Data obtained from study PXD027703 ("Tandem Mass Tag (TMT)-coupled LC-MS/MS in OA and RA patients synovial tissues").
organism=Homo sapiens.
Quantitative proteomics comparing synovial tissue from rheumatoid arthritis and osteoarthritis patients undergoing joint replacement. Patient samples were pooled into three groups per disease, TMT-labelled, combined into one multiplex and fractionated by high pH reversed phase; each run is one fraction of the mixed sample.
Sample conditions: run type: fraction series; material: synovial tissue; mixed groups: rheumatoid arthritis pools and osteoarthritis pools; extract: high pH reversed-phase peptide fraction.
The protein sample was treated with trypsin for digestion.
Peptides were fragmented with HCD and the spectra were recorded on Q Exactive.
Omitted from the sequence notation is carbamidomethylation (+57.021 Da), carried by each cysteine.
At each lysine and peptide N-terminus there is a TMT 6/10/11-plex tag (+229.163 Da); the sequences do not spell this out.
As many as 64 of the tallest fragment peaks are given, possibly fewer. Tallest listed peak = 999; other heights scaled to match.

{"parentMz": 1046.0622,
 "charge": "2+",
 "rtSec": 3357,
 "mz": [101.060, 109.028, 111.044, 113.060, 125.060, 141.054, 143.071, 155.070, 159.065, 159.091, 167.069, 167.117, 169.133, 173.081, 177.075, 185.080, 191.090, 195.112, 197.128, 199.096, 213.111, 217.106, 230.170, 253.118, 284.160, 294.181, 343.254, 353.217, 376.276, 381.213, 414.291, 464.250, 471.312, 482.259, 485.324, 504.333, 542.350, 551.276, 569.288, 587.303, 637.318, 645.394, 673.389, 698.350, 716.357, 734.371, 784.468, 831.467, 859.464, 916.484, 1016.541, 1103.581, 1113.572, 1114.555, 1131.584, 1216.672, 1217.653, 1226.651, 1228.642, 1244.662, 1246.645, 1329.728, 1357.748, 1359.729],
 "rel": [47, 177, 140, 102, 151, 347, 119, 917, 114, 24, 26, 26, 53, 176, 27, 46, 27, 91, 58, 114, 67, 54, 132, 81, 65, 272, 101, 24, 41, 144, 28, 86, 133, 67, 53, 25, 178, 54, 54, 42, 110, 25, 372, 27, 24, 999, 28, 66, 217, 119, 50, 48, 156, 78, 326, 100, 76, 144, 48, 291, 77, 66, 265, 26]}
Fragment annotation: y2 = 253.12, y6 = 637.32, y7 = 734.37, b1 = 343.25, b2 = 471.31, b3 = 542.35, b4 = 673.39, b5 = 859.46, b6 = 916.48, b8 = 1131.58, b9 = 1244.66, b10 = 1357.75, y7-H2O = 716.36, b8-H2O = 1113.57, b8-NH3 = 1114.56, b9-H2O = 1226.65, a4 = 645.39, a8 = 1103.58, a9 = 1216.67, int(PP-CO) = 167.12, int(PV-CO) = 169.13, int(PP) = 195.11, int(PV) = 197.13, int(PVS) = 284.16, int(PPV) = 294.18, int(PPVS) = 381.21, int(PPVST) = 482.26, int(PPVSTS) = 569.29, immonium W = 159.09, tag ion = 230.17
Putative peptide: LQAMWGQSLLPPVSTSF (prob. 0.99)
PTMs: only the fixed ones; Elemental formula: C94[13C]4H152N21[15N]O26S; Bonds covered: 11 of 16; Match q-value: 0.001; Protein: Tenascin-X (TNXB, P22105); Taxon: Homo sapiens; Peptide ends: one end was not made by the enzyme; Residues the ladder does not order: Q7-S8, P12-T15, S16-F17